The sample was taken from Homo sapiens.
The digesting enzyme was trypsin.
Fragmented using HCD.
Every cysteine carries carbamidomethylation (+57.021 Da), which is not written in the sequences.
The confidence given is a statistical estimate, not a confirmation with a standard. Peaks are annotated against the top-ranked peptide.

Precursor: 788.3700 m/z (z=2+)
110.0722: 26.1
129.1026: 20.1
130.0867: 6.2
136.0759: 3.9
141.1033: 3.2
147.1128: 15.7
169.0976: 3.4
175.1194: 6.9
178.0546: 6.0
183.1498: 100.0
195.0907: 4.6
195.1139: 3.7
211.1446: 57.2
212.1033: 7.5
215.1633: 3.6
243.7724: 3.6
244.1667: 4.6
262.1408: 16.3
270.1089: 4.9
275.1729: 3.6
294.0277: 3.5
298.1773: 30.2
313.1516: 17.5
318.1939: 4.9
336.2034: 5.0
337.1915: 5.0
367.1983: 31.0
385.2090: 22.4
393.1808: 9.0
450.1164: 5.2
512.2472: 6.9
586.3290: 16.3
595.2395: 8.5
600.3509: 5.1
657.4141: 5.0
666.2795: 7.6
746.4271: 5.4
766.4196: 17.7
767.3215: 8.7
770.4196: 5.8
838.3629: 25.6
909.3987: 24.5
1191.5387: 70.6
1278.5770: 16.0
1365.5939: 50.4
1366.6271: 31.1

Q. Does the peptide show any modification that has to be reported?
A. No.

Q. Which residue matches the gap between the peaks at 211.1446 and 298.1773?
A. Delta = 87.0327; match: serine (S) (residue mass 87.0320).

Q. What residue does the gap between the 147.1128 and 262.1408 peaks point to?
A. Spacing 115.0280 -> aspartate (D), residue mass 115.0269.

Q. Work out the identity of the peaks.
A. y1-H2O at 129.1026, y1-NH3 at 130.0867, y1 at 147.1128, a2 at 183.1498, b2 at 211.1446, internal-PN at 212.1033, y2 at 262.1408, b3 at 298.1773, b4-H2O at 367.1983, b4 at 385.2090, y3 at 393.1808, y5 at 595.2395, y6 at 666.2795, y7 at 767.3215, y8 at 838.3629, y9 at 909.3987, y12 at 1191.5387, y13 at 1278.5770, y14 at 1365.5939

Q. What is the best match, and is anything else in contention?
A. PLSSPNAAATASDMDK, probability 99%

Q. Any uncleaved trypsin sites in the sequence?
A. Zero missed sites.

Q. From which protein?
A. E3 ubiquitin-protein ligase RNF10 (RNF10, Q8N5U6), residues 2 to 17.

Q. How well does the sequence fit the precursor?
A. m/z calculated: 788.3696. Resulting error: +0.5 ppm.